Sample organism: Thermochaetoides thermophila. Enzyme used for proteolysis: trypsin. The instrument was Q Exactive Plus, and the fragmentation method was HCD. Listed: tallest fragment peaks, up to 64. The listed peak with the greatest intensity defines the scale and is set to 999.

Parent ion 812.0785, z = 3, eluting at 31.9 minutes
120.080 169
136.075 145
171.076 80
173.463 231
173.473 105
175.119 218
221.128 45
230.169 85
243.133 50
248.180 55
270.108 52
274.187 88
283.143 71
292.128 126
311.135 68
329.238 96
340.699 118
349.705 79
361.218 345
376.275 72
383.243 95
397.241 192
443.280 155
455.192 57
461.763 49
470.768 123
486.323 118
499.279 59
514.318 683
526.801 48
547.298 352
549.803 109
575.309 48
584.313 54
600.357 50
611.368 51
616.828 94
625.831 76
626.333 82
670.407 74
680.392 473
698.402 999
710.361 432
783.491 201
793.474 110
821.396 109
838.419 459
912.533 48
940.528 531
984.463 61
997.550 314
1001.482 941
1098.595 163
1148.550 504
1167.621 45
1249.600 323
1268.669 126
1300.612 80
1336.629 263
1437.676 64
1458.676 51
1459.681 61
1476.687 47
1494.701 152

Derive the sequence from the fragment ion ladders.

At charge 3+, a precursor m/z of 812.0785 gives a neutral mass of 2433.214 Da.

y fragments, read from the C-terminus, starting with one water and one proton (19.018):
y1 175.119: +156.101 = R
y2 274.187: +99.068 = V
y3 361.218: +87.031 = S
y4 547.298: +186.080 = W
y5 710.361: +163.063 = Y
y6 838.419: +128.058 = Q
y7 1001.482: +163.063 = Y
y8 1148.550: +147.068 = F
y9 1249.600: +101.050 = T
y10 1336.629: +87.029 = S
y11 1437.676: +101.047 = T
y12 1494.701: +57.025 = G
Whole peptide (MH+) minus the last y ion: 939.52 = a gap (residues unknown)

b-ion ladder, read starting at the N-terminus, from a single proton (1.007):
b1 329.238: +328.231 = V with the terminal +229.16
b2 443.280: +114.042 = N
b3 514.318: +71.038 = A
b4 611.368: +97.050 = P
b5 698.402: +87.034 = S
b7 940.528: +242.126 = a gap that fits E + L/I (order open)
b8 997.550: +57.022 = G
b9 1098.595: +101.045 = T

Together the steps give [TMT6plex]-VNAPS(242.126 Da)GTSTFYQYWSVR, with each open stretch written as its mass.

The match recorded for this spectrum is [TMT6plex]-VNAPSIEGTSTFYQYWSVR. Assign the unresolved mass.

IE weighs 242.127, for the gap of 242.126.
Total: 2433.217 Da calculated, 2433.214 Da from the precursor.

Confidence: high, 99%
Fragment matches: 120.080 immonium F; 136.075 immonium Y; 175.119 y1; 230.169 cleaved tag; 243.133 internal-IE; 274.187 y2; 292.128 internal-YQ; 329.238 b1; 361.218 y3; 443.280 b2; 455.192 internal-YQY; 486.323 a3; 514.318 b3; 547.298 y4; 611.368 b4; 670.407 a5; 680.392 b5-H2O; 698.402 b5; 710.361 y5; 793.474 b6-H2O; 821.396 y6-NH3; 838.419 y6; 912.533 a7; 940.528 b7; 984.463 y7-NH3; 997.550 b8; 1001.482 y7; 1098.595 b9; 1148.550 y8; 1167.621 b10-H2O; 1249.600 y9; 1268.669 b11-H2O; 1336.629 y10; 1437.676 y11; 1476.687 y12-H2O; 1494.701 y12